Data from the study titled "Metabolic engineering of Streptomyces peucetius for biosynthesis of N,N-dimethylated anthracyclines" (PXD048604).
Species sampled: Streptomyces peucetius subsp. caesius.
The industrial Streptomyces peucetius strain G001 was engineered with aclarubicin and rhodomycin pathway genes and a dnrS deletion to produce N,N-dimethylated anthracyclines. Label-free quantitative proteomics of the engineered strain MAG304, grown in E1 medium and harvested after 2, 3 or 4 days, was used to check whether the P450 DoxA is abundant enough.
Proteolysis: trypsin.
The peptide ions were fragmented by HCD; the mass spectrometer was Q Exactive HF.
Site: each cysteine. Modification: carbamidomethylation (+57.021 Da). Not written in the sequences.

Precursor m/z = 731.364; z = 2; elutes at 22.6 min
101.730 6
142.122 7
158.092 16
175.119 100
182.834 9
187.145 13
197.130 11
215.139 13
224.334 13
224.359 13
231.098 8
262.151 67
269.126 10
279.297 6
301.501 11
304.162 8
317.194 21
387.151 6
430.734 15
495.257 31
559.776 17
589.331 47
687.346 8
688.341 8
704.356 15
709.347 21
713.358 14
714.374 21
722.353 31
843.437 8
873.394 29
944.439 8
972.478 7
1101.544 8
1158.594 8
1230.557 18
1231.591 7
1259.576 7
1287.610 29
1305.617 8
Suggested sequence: ITEEERDATLER (confidence 0.99)
Elemental formula: C59H100N18O25
Monoisotopic mass: 1460.7107 Da
Matched intensity: 60%
Backbone bonds with an ion: 9 of 11
Observed mass: 1460.713 Da
Matched peaks:
175.119,y1+
589.331,y5+
495.257,y8++
722.353,precursor-H2O++
873.394,b7+
1287.610,b11+
1230.557,y10-NH3+
559.776,y9++
158.092,y1-NH3+
430.734,y7++
704.356,y6+
215.139,b2+
187.145,a2+
197.130,b2-H2O+
231.098,int. TE
304.162,y2+
843.437,y7-NH3+
944.439,b8+
972.478,y8-NH3+